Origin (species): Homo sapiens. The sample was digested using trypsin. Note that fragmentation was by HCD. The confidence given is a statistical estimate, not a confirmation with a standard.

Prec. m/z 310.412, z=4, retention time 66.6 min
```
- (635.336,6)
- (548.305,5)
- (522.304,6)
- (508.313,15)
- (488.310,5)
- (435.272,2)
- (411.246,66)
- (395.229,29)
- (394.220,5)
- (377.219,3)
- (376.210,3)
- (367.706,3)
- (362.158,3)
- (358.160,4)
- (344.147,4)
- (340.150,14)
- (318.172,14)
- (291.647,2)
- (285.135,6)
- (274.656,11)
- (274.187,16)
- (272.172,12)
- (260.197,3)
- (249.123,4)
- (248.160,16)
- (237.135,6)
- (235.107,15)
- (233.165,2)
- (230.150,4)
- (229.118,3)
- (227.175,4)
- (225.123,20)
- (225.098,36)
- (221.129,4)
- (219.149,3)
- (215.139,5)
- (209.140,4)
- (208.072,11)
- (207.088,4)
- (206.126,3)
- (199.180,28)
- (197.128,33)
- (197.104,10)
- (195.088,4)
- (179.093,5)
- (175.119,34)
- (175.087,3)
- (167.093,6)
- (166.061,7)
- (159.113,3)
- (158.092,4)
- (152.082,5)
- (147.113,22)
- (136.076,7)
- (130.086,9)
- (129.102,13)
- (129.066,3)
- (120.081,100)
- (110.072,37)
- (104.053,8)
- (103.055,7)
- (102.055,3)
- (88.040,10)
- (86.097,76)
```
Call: ELDFVSHHVR (very strong, 99%)
Elemental formula: C55H83N17O16 | Calculated mass: 1237.6204 Da | Explained intensity: 62% | From protein: Nucleobindin-1 (NUCB1, Q02818) | Position in protein: 88-97 | Organism: Homo sapiens | Measured neutral mass: 1237.619 Da | Order not shown by the fragments: E1-D3
Assigned peaks:
* 120.081 = immonium F
* 86.097 = immonium L/I
* 411.246 = y3
* 110.072 = immonium H
* 225.098 = int. SH
* 175.119 = y1
* 225.123 = b2-H2O
* 274.187 = y2
* 318.172 = y5²⁺
* 340.150 = b3-H2O
* 274.656 = y4²⁺
* 88.040 = immonium D
* 197.104 = int. SH-CO
* 237.135 = int. HV
* 635.336 = y5
* 394.220 = y3-NH3
* 215.139 = a2
* 548.305 = y4
* 207.088 = int. SH-H2O
* 209.140 = int. HV-CO
* 344.147 = int. SHH-H2O
* 158.092 = y1-NH3
* 358.160 = b3
* 229.118 = int. LD
* 102.055 = a1
* 367.706 = y6²⁺
* 362.158 = int. SHH
* 206.126 = y3²⁺